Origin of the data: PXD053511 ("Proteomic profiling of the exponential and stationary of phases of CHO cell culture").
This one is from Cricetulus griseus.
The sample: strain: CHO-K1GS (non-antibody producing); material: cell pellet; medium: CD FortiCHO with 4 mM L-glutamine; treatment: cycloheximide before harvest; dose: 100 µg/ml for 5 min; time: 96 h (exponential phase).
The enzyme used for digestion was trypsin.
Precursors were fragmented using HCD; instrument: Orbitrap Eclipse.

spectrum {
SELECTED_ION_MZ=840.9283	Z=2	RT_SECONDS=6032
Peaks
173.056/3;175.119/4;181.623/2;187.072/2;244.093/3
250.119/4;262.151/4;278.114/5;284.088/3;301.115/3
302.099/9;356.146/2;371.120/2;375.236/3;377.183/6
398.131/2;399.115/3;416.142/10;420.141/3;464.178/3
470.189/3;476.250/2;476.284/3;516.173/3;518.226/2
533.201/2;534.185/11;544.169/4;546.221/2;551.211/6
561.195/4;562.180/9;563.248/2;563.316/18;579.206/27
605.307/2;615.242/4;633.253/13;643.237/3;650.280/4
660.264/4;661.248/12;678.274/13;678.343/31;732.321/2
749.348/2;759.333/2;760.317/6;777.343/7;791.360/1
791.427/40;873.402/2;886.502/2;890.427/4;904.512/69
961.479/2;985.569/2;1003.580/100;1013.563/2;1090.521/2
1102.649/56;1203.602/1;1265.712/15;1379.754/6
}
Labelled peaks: 175.119 is y1+, 262.151 is y2+, 375.236 is y3+, 476.284 is y4+, 563.316 is y5+, 678.343 is y6+, 791.427 is y7+, 904.512 is y8+, 1003.580 is y9+, 1102.649 is y10+, 1265.712 is y11+, 1379.754 is y12+, 173.056 is b2+, 302.099 is b3+, 416.142 is b4+, 579.206 is b5+, 678.274 is b6+, 777.343 is b7+, 890.427 is b8+, 886.502 is y8-H2O+, 985.569 is y9-H2O+, 284.088 is b3-H2O+, 398.131 is b4-H2O+, 399.115 is b4-NH3+, 561.195 is b5-H2O+, 562.180 is b5-NH3+, 660.264 is b6-H2O+, 661.248 is b6-NH3+, 759.333 is b7-H2O+, 760.317 is b7-NH3+, 873.402 is b8-NH3+, 551.211 is a5+, 650.280 is a6+, 749.348 is a7+, 187.072 is internal GE, 244.093 is internal EN, 250.119 is internal NY-CO, 278.114 is internal NY, 301.115 is internal GEN, 377.183 is internal NYV, 464.178 is internal GENY, 476.250 is internal NYVV
Proposed sequence: DGENYVVLLDSTLSR - confident
PTMs: none | Molecular formula: C72H117N19O27 | Mass error: +3.2 ppm | Bond coverage: 13 of 14 | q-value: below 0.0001 | Neutral mass: 1679.842 Da | Residues whose order the peaks leave open: D1-G2